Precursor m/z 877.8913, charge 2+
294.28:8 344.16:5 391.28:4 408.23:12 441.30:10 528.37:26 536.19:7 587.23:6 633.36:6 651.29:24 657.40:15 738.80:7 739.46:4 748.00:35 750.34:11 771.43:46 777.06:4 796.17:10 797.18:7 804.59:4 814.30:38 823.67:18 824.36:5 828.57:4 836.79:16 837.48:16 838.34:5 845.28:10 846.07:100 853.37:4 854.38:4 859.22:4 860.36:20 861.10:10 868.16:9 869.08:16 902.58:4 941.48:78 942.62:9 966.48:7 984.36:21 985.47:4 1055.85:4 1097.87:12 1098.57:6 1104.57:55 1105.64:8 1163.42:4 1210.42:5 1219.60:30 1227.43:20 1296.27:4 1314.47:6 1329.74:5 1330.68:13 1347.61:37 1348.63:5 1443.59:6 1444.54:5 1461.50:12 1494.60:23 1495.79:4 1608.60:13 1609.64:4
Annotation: 294.28 [y_2], 441.30 [y_3], 528.37 [y_4], 657.40 [y_5], 771.43 [y_6], 941.48 [y_8], 1104.57 [y_9], 1219.60 [y_10], 1347.61 [y_11], 1494.60 [y_12], 748.00 [y_12++], 804.59 [y_13++], 408.23 [b_3], 536.19 [b_4], 651.29 [b_5], 814.30 [b_6], 984.36 [b_8], 1098.57 [b_9], 1227.43 [b_10], 1314.47 [b_11], 1461.50 [b_12], 1608.60 [b_13], 1329.74 [y_11-H2O], 1330.68 [y_11-NH3], 633.36 [b_5-H2O], 796.17 [b_6-H2O], 853.37 [b_7-H2O], 854.38 [b_7-NH3], 966.48 [b_8-H2O], 1210.42 [b_10-NH3], 1443.59 [b_12-H2O], 869.08 [precursor-H2O++], 942.62 [y_8 M+1], 985.47 [b_8 M+1], 1105.64 [y_9 M+1], 1348.63 [y_11 M+1], 1495.79 [y_12 M+1], 1609.64 [b_13 M+1]
Assignment: M[Oxidation]LM[Oxidation]QDYGLNESFFK, 0.99
Theoretical neutral mass: 1753.7691 Da
Neutral mass: 1753.768 Da

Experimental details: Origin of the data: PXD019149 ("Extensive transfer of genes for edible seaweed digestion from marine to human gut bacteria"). The sample was prepared from Bacteroides thetaiotaomicron. Experimental condition: strain: 3731. Digested with trypsin. Mass spectrometer LTQ Orbitrap Classic, fragmentation CID. Fragment m/z values are accurate only to about 0.5.